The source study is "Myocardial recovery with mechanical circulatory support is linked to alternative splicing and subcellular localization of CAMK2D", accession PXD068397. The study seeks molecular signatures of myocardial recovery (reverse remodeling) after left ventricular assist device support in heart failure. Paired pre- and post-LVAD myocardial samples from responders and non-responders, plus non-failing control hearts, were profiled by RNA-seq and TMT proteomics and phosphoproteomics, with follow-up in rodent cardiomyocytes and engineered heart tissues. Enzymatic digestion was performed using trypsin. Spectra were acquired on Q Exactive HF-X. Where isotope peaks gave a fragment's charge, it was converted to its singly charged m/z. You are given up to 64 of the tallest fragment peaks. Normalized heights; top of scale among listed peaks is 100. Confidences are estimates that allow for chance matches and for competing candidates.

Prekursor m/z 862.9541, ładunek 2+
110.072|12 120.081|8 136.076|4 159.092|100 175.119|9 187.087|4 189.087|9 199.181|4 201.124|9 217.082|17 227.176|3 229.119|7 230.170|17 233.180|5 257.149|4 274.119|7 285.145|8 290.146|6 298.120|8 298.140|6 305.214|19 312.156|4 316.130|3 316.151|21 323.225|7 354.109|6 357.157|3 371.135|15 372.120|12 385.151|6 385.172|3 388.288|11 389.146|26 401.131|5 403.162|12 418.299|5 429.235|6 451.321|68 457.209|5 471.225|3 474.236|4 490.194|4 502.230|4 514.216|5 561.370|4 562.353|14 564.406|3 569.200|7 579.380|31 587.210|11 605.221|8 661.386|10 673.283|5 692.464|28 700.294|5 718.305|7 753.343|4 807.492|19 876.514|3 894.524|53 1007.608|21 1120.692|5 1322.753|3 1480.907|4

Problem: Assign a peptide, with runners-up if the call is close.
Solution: SEWSDLLSDLQK[TMTpro]
Assignment confidence: 0.99

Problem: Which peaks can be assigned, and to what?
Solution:
- y_1, 451.321
- y_2, 579.380
- y_3, 692.464
- y_4, 807.492
- y_5, 894.524
- y_6, 1007.608
- y_7, 1120.692
- y_9, 1322.753
- b_2, 217.082
- b_3, 403.162
- b_4, 490.194
- b_5, 605.221
- b_6, 718.305
- y_2-H2O, 561.370
- y_2-NH3, 562.353
- y_5-H2O, 876.514
- b_3-H2O, 385.151
- b_5-H2O, 587.210
- b_6-H2O, 700.294
- a_2, 189.087
- internal LL-CO, 199.181
- internal LS, 201.124
- internal LL, 227.176
- internal DL, 229.119
- internal WS, 274.119
- internal EW-H2O, 298.120
- internal SDL-H2O, 298.140
- internal EW, 316.130
- internal SDL, 316.151
- internal WSD-H2O, 371.135
- internal WSD, 389.146
- internal SDLL, 429.235
- internal WSDL, 502.230
- imm. W, 159.092
- whole tag, 305.214

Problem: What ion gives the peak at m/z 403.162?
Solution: The m/z 403.162 peak is b_3, meaning the first 3 residues (SEW), charge 1+.